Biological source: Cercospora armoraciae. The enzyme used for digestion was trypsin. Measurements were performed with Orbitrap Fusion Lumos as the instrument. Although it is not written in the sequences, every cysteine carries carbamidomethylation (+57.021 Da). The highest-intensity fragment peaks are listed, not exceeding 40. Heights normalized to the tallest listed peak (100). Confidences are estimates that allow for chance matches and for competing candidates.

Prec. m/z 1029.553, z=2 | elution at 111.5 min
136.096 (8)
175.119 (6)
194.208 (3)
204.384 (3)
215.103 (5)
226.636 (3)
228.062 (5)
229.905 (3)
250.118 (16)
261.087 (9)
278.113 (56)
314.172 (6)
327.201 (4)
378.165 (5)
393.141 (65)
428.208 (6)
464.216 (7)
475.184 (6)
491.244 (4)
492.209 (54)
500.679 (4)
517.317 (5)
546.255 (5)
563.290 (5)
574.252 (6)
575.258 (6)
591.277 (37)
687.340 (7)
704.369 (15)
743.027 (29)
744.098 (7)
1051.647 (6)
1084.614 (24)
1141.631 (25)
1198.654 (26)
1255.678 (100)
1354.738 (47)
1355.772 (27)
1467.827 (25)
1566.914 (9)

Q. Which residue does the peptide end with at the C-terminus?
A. Arginine (R)

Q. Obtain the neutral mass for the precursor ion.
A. By the relation M = (m/z − 1.00728) × 2, M is 2057.091 Da.

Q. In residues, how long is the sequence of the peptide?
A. A total of 22 residues.

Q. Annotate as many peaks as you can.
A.
m/z 175.12: y1
m/z 1084.61: y12
m/z 1141.63: y13
m/z 1198.65: y14
m/z 1255.68: y15
m/z 1354.74: y16
m/z 1467.83: y17
m/z 1566.91: y18
m/z 278.11: b2
m/z 393.14: b3
m/z 492.21: b4
m/z 591.28: b5
m/z 704.37: b6
m/z 261.09: b2-NH3
m/z 475.18: b4-NH3
m/z 574.25: b5-NH3
m/z 687.34: b6-NH3
m/z 250.12: a2
m/z 464.22: a4
m/z 215.10: internal DV
m/z 314.17: internal DVV
m/z 327.20: internal IVGG
m/z 378.17: internal YDV

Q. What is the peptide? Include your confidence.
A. NYDVVIVGGGPAGLSAASALAR
Probability: 99%
Other candidates: none

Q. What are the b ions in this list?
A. b2, b3, b4, b5 and b6.

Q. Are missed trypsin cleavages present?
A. Missed sites: 0.